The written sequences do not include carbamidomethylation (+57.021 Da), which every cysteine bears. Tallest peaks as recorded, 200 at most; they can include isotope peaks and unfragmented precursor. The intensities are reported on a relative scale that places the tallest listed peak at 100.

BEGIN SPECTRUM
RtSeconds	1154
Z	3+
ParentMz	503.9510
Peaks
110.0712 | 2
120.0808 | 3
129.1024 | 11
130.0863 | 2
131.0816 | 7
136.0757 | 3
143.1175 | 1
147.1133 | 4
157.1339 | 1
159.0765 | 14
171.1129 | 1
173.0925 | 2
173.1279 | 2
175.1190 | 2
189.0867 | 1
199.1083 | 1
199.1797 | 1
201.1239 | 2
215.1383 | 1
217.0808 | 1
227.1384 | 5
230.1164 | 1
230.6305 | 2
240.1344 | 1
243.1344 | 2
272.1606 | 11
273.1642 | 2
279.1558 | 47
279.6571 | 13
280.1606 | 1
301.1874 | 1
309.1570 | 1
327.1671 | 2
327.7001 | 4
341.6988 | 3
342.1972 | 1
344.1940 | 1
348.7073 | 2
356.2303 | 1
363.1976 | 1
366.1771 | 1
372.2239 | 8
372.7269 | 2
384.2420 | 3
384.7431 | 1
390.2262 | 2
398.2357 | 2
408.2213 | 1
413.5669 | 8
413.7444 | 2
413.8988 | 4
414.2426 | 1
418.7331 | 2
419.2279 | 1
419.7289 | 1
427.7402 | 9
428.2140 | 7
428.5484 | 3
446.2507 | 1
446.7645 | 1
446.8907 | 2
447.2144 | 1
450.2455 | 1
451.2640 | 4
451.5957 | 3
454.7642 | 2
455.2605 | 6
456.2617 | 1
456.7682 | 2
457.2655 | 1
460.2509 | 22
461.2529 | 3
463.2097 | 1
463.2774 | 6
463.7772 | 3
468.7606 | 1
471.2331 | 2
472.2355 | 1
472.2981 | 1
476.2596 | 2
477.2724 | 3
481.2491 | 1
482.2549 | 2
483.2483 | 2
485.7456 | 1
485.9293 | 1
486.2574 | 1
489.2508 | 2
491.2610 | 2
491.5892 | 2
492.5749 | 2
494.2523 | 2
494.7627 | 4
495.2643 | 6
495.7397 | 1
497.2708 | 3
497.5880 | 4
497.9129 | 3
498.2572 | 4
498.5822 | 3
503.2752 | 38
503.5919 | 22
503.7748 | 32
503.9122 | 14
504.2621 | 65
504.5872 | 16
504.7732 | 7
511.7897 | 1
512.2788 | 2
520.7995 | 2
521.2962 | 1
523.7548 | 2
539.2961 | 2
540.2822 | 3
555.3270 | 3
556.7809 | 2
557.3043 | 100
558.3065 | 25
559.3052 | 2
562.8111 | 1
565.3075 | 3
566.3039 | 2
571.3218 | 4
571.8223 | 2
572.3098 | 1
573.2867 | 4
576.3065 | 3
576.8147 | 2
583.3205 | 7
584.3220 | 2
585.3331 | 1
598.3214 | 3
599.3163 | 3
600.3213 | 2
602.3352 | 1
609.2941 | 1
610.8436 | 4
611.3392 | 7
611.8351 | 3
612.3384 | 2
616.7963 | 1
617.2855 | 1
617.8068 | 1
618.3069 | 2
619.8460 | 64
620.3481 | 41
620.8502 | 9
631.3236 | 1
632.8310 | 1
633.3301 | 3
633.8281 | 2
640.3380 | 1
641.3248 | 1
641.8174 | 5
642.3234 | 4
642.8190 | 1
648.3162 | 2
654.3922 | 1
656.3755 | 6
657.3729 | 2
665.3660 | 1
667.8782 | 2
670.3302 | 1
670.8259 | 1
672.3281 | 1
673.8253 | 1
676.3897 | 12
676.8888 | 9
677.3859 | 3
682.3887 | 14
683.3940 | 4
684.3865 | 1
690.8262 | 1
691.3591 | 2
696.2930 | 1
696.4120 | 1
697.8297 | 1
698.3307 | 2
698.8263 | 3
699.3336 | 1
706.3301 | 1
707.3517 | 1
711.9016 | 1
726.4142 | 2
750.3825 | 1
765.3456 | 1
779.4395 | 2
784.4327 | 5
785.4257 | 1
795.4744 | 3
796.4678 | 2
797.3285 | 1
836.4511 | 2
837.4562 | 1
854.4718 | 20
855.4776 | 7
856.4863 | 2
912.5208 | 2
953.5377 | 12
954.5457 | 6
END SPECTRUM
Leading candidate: SALPTQKQVPPTSR
Confidence: 99%
Modifications: none | Calculated mass: 1508.8311 Da | Mass error: +0.1 ppm | Matched intensity: 56% | Backbone bonds with an ion: 12 of 13 | Order taken from the database: T12-S13
Ion assignments:
  175.12 y1 +R
  363.20 y3 +TS
  460.25 y4 +P
  230.63 y4^2
  557.30 y5 +P
  279.16 y5^2
  656.38 y6 +V
  784.43 y7 +Q
  912.52 y8 +K
  456.77 y8^2
  520.80 y9^2 +Q
  571.32 y10^2 +T
  619.85 y11^2 +P
  413.57 y11^3
  676.39 y12^2 +L
  451.26 y12^3
  711.90 y13^2 +A
  159.08 b2 +SA
  272.16 b3 +L
  598.32 b6 +PTQ
  726.41 b7 +K
  854.47 b8 +Q
  427.74 b8^2
  953.54 b9 +V
  477.27 b9^2
  539.30 y5-H2O
  540.28 y5-NH3
  511.79 y9-H2O^2
  512.28 y9-NH3^2
  562.81 y10-NH3^2
  610.84 y11-H2O^2
  611.34 y11-NH3^2
  667.88 y12-NH3^2
  418.73 b8-H2O^2
  419.23 b8-NH3^2
  468.76 b9-NH3^2
  131.08 a2
  171.11 PT-CO internal
  189.09 TS internal
  199.11 PT internal
  309.16 PTQ-H2O internal
  327.17 PTQ internal
  356.23 KQV internal
  455.26 PTQK internal
  583.32 PTQKQ internal
  682.39 PTQKQV internal
  273.16 b3 iso1
  279.66 y5^2 iso1
  280.16 y5^2 iso2
  413.90 y11^3 iso1
  419.73 b8-NH3^2 iso1
  451.60 y12^3 iso1
  456.26 PTQK internal iso1
  457.27 y8^2 iso1
  461.25 y4 iso1
  521.30 y9^2 iso1
  558.31 y5 iso1
  559.31 y5 iso2
  571.82 y10^2 iso1
  584.32 PTQKQ internal iso1
  611.84 y11-NH3^2 iso1
  612.34 y11-NH3^2 iso2
  620.35 y11^2 iso1
  620.85 y11^2 iso2
  657.37 y6 iso1
  676.89 y12^2 iso1
  677.39 y12^2 iso2
  683.39 PTQKQV internal iso1
  855.48 b8 iso1
  856.49 b8 iso2
  954.55 b9 iso1

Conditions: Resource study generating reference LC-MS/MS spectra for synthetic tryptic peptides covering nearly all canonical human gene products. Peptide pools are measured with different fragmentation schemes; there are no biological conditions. Sample conditions: run type: standard. How were the ions fragmented? By HCD. Origin: chemical peptide synthesis.